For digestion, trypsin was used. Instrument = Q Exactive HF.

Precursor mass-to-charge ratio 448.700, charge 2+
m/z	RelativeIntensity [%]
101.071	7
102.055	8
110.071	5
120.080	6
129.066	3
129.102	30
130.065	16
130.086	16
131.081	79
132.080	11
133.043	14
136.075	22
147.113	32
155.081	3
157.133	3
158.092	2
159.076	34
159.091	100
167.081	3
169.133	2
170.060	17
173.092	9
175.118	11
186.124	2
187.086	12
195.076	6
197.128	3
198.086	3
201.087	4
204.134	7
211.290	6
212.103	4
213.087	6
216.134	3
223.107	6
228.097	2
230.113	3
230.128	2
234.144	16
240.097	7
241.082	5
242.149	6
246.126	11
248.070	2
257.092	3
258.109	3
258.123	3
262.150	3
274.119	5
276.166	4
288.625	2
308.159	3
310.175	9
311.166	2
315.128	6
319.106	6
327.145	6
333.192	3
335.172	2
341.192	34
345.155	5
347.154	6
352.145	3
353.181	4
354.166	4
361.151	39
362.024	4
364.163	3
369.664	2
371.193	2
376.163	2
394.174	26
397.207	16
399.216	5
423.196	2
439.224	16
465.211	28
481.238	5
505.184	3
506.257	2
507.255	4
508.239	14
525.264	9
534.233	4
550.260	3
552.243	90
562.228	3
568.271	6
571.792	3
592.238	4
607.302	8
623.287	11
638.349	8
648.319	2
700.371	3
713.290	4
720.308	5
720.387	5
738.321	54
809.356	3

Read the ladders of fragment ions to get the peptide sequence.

Precursor at m/z 448.700 and 2+, hence neutral mass 895.385 Da.

The y-ion series, read from the C-terminus, with a start of 19.018 (water plus a proton):
y1 147.113: +128.095 = K
y2 234.144: +87.031 = S
y3 394.174: +160.030 = C(+57.02)
y4 465.211: +71.037 = A
y5 552.243: +87.032 = S
y6 738.321: +186.078 = W
y7 809.356: +71.035 = A
Remaining mass between the last y ion and MH+: 87.04 = S

b series, read from the N-terminus, beginning at a proton (1.007):
b2 159.076: +158.069 = a gap that could be A + S, or G + T
b3 345.155: +186.079 = W

Peptide: SAWSAC[Carbamidomethyl]SK | calculated mass: 895.386 Da.

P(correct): 0.99
Assigned peaks: 147.113 -> y1, 234.144 -> y2, 394.174 -> y3, 465.211 -> y4, 552.243 -> y5, 738.321 -> y6, 369.664 -> y6^2+, 809.356 -> y7, 159.076 -> b2, 345.155 -> b3, 129.102 -> y1-18, 130.086 -> y1-17, 216.134 -> y2-18, 376.163 -> y3-18, 534.233 -> y5-18, 720.308 -> y6-18, 361.151 -> y6-17^2+, 327.145 -> b3-18, 131.081 -> a2, 230.128 -> internal AW-28, 248.070 -> internal C[Carbamidomethyl]S, 258.123 -> internal AW, 274.119 -> internal WS, 319.106 -> internal SAC[Carbamidomethyl], 505.184 -> internal WSAC[Carbamidomethyl], 133.043 -> C(cam) immonium, 159.091 -> W immonium